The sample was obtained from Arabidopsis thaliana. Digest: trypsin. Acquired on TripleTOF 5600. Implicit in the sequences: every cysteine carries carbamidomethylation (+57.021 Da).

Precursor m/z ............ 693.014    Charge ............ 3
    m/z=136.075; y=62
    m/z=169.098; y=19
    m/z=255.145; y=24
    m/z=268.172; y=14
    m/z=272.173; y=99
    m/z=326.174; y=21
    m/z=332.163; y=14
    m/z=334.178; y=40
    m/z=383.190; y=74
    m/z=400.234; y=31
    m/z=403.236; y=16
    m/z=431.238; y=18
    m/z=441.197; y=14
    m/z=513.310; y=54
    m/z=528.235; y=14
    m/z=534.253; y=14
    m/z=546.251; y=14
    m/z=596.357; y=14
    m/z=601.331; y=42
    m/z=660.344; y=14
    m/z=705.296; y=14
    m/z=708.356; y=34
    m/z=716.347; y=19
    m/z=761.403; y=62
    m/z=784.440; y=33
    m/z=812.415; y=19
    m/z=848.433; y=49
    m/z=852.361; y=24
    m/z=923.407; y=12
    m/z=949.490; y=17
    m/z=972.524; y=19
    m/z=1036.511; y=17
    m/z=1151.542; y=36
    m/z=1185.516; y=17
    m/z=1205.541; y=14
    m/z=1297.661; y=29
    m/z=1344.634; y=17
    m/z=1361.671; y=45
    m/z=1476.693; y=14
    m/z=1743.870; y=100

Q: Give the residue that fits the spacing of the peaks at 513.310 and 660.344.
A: Peak-to-peak difference 147.034; matches methionine (M) with oxidation, residue mass 147.035.

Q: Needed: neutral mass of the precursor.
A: 2076.020 Da, found by subtracting 1.00728 from the m/z and multiplying the difference by 3.

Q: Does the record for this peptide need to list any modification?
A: Yes. Mods: oxidation on M15.

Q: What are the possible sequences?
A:
1. GIYPAVDPLDSTSTM(ox)LQPR, 0.99

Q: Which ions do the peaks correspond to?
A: 136.075 immonium Y; 169.098 int. PA; 255.145 y2-NH3; 272.173 y2; 326.174 int. DPL; 332.163 int. YPA; 334.178 b3; 400.234 y3; 441.197 int. DPLD; 513.310 y4; 596.357 y5-CH4SO; 601.331 b6; 660.344 y5; 716.347 b7; 761.403 y6; 848.433 y7; 949.490 y8; 1036.511 y9; 1151.542 y10; 1344.634 y12-NH3; 1361.671 y12; 1476.693 y13; 1743.870 y16

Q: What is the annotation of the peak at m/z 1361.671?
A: m/z 1361.671 corresponds to y12, i.e. the last 12 residues (PLDSTSTMLQPR), charge 1+.

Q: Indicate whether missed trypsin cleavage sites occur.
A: No missed cleavages.

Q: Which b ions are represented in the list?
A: b3, b6 and b7.